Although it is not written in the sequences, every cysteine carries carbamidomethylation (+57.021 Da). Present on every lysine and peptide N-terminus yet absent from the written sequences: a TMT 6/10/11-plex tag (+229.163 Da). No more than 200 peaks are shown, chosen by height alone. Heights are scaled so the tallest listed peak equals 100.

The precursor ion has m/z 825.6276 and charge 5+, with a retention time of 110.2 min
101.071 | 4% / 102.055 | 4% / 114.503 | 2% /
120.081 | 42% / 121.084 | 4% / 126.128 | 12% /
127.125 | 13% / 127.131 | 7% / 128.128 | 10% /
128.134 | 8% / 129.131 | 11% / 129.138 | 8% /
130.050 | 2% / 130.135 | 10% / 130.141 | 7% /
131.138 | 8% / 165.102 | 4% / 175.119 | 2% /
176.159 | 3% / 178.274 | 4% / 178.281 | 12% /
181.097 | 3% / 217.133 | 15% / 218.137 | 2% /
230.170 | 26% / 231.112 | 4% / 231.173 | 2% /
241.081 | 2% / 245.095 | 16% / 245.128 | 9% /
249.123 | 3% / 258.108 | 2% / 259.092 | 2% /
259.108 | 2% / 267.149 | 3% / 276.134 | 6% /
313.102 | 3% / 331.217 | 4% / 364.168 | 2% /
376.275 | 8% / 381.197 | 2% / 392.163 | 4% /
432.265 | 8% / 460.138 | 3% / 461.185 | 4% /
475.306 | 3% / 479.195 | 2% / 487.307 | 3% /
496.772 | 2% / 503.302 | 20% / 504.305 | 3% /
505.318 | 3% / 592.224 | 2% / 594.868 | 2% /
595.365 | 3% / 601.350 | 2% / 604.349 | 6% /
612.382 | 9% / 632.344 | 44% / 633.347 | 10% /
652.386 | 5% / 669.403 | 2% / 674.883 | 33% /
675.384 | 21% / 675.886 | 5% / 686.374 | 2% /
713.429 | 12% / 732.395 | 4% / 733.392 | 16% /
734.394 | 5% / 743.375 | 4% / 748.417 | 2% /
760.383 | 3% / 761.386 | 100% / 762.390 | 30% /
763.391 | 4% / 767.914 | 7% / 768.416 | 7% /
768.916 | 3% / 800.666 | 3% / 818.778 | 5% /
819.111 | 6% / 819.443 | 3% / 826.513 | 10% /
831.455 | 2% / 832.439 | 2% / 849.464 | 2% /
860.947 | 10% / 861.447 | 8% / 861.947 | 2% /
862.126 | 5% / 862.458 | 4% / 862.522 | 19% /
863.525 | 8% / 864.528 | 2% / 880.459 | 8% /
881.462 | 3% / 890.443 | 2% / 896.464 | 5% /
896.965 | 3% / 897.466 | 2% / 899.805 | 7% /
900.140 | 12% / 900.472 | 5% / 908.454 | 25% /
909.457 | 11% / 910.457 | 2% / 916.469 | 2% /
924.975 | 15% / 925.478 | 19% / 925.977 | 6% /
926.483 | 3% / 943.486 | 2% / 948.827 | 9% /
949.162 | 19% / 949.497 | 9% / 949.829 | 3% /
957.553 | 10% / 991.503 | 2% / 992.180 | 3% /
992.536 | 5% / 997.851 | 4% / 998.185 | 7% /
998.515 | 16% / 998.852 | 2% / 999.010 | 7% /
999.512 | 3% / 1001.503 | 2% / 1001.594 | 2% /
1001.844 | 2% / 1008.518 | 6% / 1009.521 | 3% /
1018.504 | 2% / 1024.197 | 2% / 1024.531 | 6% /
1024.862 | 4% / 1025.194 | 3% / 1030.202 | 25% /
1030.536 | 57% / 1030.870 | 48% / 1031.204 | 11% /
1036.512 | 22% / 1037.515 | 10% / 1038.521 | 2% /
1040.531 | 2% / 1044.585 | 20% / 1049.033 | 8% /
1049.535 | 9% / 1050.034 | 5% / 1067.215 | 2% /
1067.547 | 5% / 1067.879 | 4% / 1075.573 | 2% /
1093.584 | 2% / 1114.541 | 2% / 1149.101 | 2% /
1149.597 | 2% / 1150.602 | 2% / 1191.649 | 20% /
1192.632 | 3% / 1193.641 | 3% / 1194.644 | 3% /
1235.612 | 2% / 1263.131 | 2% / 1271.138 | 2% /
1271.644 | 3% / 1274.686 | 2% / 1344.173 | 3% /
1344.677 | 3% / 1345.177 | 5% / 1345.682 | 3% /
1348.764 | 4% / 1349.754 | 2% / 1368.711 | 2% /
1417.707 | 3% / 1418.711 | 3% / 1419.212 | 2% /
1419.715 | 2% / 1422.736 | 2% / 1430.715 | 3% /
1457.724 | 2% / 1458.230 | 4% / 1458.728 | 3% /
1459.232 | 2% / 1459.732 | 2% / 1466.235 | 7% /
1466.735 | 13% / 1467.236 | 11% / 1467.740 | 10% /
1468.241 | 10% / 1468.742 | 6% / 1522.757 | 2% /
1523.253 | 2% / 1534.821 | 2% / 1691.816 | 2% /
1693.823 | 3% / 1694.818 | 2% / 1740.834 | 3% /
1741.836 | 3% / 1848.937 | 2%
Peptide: TTAEEFQPFFNEKTFGAGEADCGLRPLFEK
Certainty: secure
Runners-up: none close
Modifications: only the fixed ones | Elemental formula: C179[13C]12H286N41[15N]3O55S | Calculated monoisotopic mass: 4123.0970 Da | Matched intensity: 75% | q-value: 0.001 | Residues the ladder does not order: N11-E12, G23-R25, P26-L27
Fragment ions: 101.071 = immonium Q, 102.055 = immonium E, 120.081 = immonium F, 121.084 = immonium F 13C, 126.128 = reporter ion, 127.125 = reporter ion, 127.131 = reporter ion, 128.128 = reporter ion, 128.134 = reporter ion, 129.131 = reporter ion, 129.138 = reporter ion, 130.135 = reporter ion, 130.141 = reporter ion, 131.138 = reporter ion, 217.133 = int PF-CO, 218.137 = int PF-CO 13C, 230.170 = whole tag, 231.112 = int TF-H2O, 231.173 = whole tag 13C, 241.081 = int EE-H2O, 245.128 = int PF, 249.123 = int TF, 258.108 = int AGE, 259.092 = int EE, 276.134 = int FQ, 331.217 = b1+, 376.275 = y1+, 432.265 = b2+, 475.306 = a3+, 487.307 = y2-H2O+, 503.302 = b3+, 504.305 = b3+ 13C, 505.318 = y2+, 594.868 = y8++, 595.365 = y8++ 13C, 601.350 = int NEK, 604.349 = a4+, 632.344 = b4+, 633.347 = b4+ 13C, 652.386 = y3+, 674.883 = y9++, 675.384 = y9++ 13C, 675.886 = y9++ 13C2, 732.395 = y10++, 733.392 = a5+, 734.394 = a5+ 13C, 743.375 = b5-H2O+, 748.417 = int FNEK, 761.386 = b5+, 762.390 = b5+ 13C, 763.391 = b5+ 13C2, 767.914 = y11++, 768.416 = y11++ 13C, 768.916 = y11++ 13C2, 818.778 = y18+++, 819.111 = y18+++ 13C, 819.443 = y18+++ 13C2, 832.439 = y12++, 860.947 = y13++, 861.447 = y13++ 13C, 861.947 = y13++ 13C2, 862.522 = y5+, 863.525 = y5+ 13C, 864.528 = y5+ 13C2, 880.459 = a6+, 881.462 = a6+ 13C, 890.443 = b6-H2O+, 896.464 = y14++, 896.965 = y14++ 13C, 897.466 = y14++ 13C2, 899.805 = y20+++, 900.140 = y20+++ 13C, 900.472 = y20+++ 13C2, 908.454 = b6+, 909.457 = b6+ 13C, 910.457 = b6+ 13C2, 916.469 = y15-NH3++, 924.975 = y15++, 925.478 = y15++ 13C, 925.977 = y15++ 13C2, 926.483 = y15++ 13C3, 948.827 = y21+++, 949.162 = y21+++ 13C, 949.497 = y21+++ 13C2, 949.829 = y21+++ 13C3, 992.536 = int PFFNEK, 997.851 = y22+++, 998.185 = y22+++ 13C, 998.515 = y16++, 999.010 = y16++ 13C, 999.512 = y16++ 13C2, 1001.594 = y6-NH3+, 1008.518 = a7+, 1009.521 = a7+ 13C, 1018.504 = b7-H2O+, 1030.202 = y23+++, 1030.536 = y23+++ 13C, 1030.870 = y23+++ 13C2, 1031.204 = y23+++ 13C3, 1036.512 = b7+, 1037.515 = b7+ 13C, 1038.521 = b7+ 13C2, 1049.033 = y17++, 1049.535 = y17++ 13C, 1050.034 = y17++ 13C2, 1348.764 = y9+, 1422.736 = y21++, 1534.821 = y11+, 1848.937 = y15+

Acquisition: Organisms in this study: Canis lupus familiaris and Angiostrongylus vasorum. Digested with trypsin. Measured on Orbitrap Fusion Lumos (HCD).